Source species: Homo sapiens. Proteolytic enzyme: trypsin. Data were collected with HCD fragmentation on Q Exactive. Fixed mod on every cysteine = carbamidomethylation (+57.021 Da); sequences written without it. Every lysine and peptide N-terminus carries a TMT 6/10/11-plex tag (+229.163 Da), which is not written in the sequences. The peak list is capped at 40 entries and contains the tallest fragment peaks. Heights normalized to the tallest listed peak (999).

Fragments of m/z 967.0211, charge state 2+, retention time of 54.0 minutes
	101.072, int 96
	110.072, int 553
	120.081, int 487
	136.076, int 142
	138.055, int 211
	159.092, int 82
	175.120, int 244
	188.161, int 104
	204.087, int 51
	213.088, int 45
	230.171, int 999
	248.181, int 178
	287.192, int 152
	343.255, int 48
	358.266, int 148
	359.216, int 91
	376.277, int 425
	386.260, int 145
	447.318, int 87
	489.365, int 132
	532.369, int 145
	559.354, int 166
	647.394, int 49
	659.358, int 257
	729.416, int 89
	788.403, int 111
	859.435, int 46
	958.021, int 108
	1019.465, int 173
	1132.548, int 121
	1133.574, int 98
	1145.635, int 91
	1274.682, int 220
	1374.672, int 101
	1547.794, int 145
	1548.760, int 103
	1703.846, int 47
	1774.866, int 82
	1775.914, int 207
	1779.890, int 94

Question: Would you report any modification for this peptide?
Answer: None.

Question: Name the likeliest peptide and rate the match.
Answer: GVGTDEACLIEILASR, secure

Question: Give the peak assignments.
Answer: y1 at 175.120, intact tag at 230.171, b1 at 287.192, a2 at 358.266, b2 at 386.260, y5 at 559.354, b5 at 659.358, b6 at 788.403, b7 at 859.435, precursor-H2O²⁺ at 958.021, b8 at 1019.465, b9 at 1132.548, y10 at 1145.635, y11 at 1274.682, b11 at 1374.672, y14 at 1547.794

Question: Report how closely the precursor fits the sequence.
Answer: We calculate m/z 967.0167, so the error is +4.5 ppm.

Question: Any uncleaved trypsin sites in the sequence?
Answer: None were missed.